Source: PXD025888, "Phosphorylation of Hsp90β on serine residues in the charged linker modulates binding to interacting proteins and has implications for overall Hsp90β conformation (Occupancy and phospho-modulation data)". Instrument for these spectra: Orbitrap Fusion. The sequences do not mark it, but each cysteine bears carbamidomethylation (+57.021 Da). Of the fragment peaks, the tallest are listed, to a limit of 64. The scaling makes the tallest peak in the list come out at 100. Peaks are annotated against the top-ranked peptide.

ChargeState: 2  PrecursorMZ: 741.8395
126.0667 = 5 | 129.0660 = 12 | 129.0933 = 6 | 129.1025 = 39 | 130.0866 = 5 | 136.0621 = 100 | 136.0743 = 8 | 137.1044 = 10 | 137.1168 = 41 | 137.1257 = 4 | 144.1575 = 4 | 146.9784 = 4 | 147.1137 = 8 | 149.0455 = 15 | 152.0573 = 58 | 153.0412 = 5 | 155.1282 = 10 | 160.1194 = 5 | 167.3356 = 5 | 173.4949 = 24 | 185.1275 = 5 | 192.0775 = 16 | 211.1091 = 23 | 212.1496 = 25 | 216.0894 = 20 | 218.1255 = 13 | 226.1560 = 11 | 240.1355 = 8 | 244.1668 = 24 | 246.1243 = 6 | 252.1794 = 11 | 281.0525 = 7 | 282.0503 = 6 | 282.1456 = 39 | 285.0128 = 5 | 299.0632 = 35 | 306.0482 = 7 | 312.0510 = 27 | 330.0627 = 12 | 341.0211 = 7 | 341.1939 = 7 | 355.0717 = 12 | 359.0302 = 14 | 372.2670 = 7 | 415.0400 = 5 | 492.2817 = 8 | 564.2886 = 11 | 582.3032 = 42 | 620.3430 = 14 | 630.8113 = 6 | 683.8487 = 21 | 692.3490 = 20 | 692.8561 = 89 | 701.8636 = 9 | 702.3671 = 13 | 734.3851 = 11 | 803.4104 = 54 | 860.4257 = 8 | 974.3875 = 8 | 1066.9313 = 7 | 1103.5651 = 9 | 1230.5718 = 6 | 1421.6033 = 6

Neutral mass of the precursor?
By the relation M = (m/z − 1.00728) × 2, M is 1481.664 Da.

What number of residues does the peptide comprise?
13 residues in total.

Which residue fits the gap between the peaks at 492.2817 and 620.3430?
With a residue mass of 128.0586, glutamine (Q) matches the gap of 128.0613.

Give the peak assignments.
y1 (155.1282), y2 (212.1496), y3 (341.1939), y6 (582.3032), b2 (282.1456), b4 (492.2817), b5 (620.3430), b6 (734.3851), y1-H2O (137.1168), y6-H2O (564.2886), y9-NH3 (974.3875), y11-H3PO4 (1103.5651), b7-H3PO4 (803.4104), b12-H3PO4 (1230.5718), parent-H3PO4++ (692.8561)

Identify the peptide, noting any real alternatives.
#1 R(+10.01)DPLQNS(+79.97)PGSEGK(+8.01) (prob. 99%)

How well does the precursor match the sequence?
The deviation from the calculated m/z of 741.8388 is +0.9 ppm.

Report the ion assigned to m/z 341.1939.
The ion observed at m/z 341.1939 is y3. It represents the last 3 residues (EGK), charge 1+.